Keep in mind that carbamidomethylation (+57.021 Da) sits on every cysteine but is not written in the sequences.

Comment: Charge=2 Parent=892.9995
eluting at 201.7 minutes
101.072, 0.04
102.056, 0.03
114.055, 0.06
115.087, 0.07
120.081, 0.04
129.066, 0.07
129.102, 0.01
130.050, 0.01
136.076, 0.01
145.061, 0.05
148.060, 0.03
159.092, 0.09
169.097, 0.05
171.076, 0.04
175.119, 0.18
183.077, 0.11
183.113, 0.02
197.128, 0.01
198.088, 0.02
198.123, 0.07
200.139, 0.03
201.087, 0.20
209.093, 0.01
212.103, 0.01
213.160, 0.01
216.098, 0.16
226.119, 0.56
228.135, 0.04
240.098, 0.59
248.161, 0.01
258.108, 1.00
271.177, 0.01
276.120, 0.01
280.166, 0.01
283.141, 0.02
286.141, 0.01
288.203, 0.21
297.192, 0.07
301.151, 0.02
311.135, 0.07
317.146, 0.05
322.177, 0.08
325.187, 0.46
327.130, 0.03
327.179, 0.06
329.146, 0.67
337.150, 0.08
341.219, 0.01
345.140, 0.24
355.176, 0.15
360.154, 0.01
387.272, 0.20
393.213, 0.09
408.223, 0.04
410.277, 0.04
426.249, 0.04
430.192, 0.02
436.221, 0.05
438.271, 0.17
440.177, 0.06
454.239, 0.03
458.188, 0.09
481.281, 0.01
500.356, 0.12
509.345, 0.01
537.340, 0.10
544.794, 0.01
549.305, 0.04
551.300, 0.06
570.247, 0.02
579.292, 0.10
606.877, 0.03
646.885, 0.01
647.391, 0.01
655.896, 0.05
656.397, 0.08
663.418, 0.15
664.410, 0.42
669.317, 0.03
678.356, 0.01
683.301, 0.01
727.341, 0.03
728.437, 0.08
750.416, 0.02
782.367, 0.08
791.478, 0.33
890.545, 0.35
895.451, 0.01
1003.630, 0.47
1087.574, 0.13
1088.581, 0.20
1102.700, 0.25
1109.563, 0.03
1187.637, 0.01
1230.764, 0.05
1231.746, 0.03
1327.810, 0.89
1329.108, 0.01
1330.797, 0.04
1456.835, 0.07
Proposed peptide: [Acetyl]-ASGAEPQVLVQYLVLR, probability 99%
Mods: acetylation on the N-terminus; Chemical formula: C81H133N21O24; Monoisotopic mass: 1783.9832 Da; Precursor error: +0.7 ppm; Explained intensity: 79%; Cleavages seen: 15 of 15; Protein match: Putative peptidyl-tRNA hydrolase PTRHD1 (PTRHD1, Q6GMV3); Residues: 17-32; Precursor neutral mass: 1783.984 Da
Fragment matches: y1 = 175.119 | y2 = 288.203 | y3 = 387.272 | y4 = 500.356 | y5 = 663.418 | y6 = 791.478 | y7 = 890.545 | y8 = 1003.630 | y9 = 1102.700 | y10 = 1230.764 | y11 = 1327.810 | y11²⁺ = 664.410 | b1 = 114.055 | b2 = 201.087 | b3 = 258.108 | b4 = 329.146 | b5 = 458.188 | b7 = 683.301 | b8 = 782.367 | b9 = 895.451 | y2-NH3 = 271.177 | y11-NH3²⁺ = 655.896 | b2-H2O = 183.077 | b3-H2O = 240.098 | b4-H2O = 311.135 | b5-H2O = 440.177 | a4 = 301.151 | a5 = 430.192 | int. GA = 129.066 | int. SG = 145.061 | int. SGA-H2O = 198.088 | int. PQ-CO = 198.123 | int. QV-CO = 200.139 | int. VL = 213.160 | int. SGA = 216.098 | int. PQ = 226.119 | int. QV = 228.135 | int. PQV = 325.187 | int. QVL = 341.219 | int. SGAE = 345.140 | int. PQVL = 438.271 | int. PQVLV = 537.340 | immonium Q = 101.072 | immonium E = 102.056 | immonium Y = 136.076 | y11-NH3²⁺ M+1 = 656.397

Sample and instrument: Sample: Homo sapiens. Fragmentation technique: HCD.